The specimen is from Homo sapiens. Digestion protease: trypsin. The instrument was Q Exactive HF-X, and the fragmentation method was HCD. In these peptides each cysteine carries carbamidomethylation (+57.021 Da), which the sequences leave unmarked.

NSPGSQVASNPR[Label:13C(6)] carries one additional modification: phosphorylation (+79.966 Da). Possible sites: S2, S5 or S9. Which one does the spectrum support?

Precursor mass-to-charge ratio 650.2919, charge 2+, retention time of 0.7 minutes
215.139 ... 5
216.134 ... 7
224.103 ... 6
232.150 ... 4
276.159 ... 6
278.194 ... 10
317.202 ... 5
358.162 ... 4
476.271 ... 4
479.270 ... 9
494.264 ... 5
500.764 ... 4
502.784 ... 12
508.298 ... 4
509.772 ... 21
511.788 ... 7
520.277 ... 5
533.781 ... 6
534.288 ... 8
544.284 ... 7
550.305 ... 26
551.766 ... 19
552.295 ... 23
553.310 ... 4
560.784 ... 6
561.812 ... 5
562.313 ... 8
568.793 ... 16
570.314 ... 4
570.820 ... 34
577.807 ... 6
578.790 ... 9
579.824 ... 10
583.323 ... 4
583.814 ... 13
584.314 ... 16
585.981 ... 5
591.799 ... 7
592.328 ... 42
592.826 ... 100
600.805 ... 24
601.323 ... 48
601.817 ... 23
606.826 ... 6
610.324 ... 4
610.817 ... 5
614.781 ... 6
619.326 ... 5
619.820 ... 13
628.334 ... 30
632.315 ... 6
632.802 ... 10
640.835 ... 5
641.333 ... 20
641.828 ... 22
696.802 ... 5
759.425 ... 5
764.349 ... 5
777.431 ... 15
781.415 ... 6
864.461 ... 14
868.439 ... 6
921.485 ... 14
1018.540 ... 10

ion(s): y10 2+ at 509.772, y8 at 864.461 and y9 at 921.485 | fits: S2 | does not fit: S5. The fragment evidence, y10 2+ at 509.772, y5 at 550.305 and y7 at 777.431, agrees with S2 but not with S9. Site = S2; peptide = NS[Phospho]PGSQVASNPR[Label:13C(6)].

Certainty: 99%
Fragment matches:
  278.194 y2
  479.270 y4
  500.764 y10-H2O 2+
  509.772 y10 2+
  544.284 y11-H3PO4 2+
  550.305 y5
  759.425 y7-H2O
  777.431 y7
  864.461 y8
  921.485 y9
  1018.540 y10